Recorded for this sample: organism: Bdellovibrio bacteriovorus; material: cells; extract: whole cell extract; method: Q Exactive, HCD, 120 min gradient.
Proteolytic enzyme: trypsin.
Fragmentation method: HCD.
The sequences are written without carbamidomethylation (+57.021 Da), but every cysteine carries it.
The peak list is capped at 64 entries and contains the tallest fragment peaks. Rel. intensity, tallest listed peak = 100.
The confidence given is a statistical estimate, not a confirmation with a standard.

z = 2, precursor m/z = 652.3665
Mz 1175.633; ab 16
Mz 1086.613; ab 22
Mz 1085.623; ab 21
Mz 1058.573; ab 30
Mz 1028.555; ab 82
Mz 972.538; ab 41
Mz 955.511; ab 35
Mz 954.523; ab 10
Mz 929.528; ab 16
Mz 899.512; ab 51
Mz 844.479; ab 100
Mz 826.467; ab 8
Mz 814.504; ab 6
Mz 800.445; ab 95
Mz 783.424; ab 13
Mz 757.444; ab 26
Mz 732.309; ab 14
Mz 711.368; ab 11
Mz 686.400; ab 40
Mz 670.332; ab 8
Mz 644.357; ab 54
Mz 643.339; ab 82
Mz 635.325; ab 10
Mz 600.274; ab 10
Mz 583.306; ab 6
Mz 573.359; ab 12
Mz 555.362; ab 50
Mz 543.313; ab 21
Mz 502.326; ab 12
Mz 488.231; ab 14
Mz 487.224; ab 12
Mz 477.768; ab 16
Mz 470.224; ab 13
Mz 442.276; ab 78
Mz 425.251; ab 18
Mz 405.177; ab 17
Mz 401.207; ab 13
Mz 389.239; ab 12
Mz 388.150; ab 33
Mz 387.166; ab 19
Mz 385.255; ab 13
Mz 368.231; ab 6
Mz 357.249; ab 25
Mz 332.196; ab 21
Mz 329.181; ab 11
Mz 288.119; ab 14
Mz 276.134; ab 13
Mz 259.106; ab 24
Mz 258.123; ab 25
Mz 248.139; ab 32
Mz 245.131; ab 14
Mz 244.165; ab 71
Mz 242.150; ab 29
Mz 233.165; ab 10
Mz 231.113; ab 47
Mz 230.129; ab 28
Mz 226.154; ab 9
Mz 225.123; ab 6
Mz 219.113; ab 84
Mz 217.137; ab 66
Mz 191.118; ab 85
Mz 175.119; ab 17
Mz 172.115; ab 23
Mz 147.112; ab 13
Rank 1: AFLQSLTGELPK [99%]
Formula: C60H98N14O18; Precursor error: +0.1 ppm; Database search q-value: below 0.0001; From protein: Cytochrome c domain-containing protein (B9G79_13990, A0A1Z3NAV9); Order taken from the database: A1-F2, G8-E9
Annotation: y1 147.112; y2 244.165; y3 357.249; y5 543.313; y6 644.357; y7 757.444; y8 844.479; y9 972.538; y10 1085.623; b2 219.113; b3 332.196; y2-H2O 226.154; y8-H2O 826.467; y9-H2O 954.523; y9-NH3 955.511; y9-H2O++ 477.768; b6-NH3 643.339; a2 191.118; int. LQ 242.150; int. TGE 288.119; int. LQS 329.181